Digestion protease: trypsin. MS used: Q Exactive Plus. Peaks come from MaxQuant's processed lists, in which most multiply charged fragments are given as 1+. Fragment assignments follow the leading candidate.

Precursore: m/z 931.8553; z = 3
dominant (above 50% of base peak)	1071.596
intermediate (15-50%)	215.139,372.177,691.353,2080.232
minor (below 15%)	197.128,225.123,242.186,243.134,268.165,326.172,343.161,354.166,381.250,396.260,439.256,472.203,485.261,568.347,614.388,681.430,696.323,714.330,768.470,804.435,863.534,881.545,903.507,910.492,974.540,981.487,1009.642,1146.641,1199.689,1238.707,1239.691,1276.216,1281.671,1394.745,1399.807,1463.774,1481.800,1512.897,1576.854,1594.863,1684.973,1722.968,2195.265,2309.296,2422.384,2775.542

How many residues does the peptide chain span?
Residue count: 26.

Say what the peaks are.
a2 215.139; b2-H2O 225.123; internal LK 242.186; b2 243.134; internal PGL 268.165; internal IND 343.161; b3-H2O 354.166; b3 372.177; internal PAVL 381.250; internal PGLK 396.260; internal EIND 472.203; b4 485.261; internal PGLKTA 568.347; y6 691.353; b6-H2O 696.323; b6 714.330; y7 804.435; y8 903.507; y9 974.540; b9 981.487; y10 1071.596; y22-NH3²⁺ 1146.641; y11 1199.689; y24²⁺ 1276.216; b12 1281.671; b13 1394.745; y13 1399.807; b14-H2O 1463.774; b14 1481.800; y14 1512.897; b15-H2O 1576.854; b15 1594.863; y16 1684.973; b16 1722.968; y20 2080.232; y21 2195.265; y22 2309.296; y23 2422.384

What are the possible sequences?
EIEINDPGLKTAISLKPAVLPNTFGR
Estimated confidence: 99%
Runners-up: none in contention

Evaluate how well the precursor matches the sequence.
Taking 931.8552 as the calculated m/z, the error equals +0.2 ppm.

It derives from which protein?
Small ribosomal subunit protein uS7 (rps7, A0A060HG35), residues 19 to 44.

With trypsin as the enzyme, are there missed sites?
The enzyme failed to cut after K10, giving a count of 1.